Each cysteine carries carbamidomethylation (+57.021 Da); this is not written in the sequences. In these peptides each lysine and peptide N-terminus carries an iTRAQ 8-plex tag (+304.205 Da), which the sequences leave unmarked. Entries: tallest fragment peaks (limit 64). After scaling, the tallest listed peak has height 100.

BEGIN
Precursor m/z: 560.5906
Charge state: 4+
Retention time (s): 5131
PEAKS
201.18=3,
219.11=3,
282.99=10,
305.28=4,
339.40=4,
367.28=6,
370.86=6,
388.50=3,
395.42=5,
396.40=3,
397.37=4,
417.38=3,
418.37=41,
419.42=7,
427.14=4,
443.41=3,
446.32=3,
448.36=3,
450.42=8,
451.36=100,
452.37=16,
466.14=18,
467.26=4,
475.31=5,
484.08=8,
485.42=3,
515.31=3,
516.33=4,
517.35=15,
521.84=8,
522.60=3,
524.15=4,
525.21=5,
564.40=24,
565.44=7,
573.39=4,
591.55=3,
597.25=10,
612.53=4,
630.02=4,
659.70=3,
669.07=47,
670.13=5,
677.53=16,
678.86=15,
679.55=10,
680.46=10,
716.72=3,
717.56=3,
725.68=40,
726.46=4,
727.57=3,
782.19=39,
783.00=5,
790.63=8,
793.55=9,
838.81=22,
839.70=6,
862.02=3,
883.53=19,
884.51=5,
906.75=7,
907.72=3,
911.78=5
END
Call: IVDGPD[Dehydrated]PENIILILK, possible; or IVD[Dehydrated]GPDPENIILILK, unlikely
Assigned peaks (first sequence): y1 at 451.36, y2 at 564.40, y2 2+ at 282.99, y3 at 677.53, y4 at 790.63, y9 2+ at 678.86, y13 2+ at 862.02, b1 at 418.37, b2 at 517.35, b6 at 883.53, b10 2+ at 669.07, b11 2+ at 725.68, b12 2+ at 782.19, b13 2+ at 838.81, b1 iso1 at 419.42, y1 iso1 at 452.37, y2 iso1 at 565.44, b6 iso1 at 884.51

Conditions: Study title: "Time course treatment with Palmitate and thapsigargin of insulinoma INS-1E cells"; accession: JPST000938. Material from Rattus rattus was analysed. Peptides were generated by digestion with trypsin. Precursors were fragmented using CID; instrument: LTQ Orbitrap Velos. Fragment tolerance: 0.5 m/z.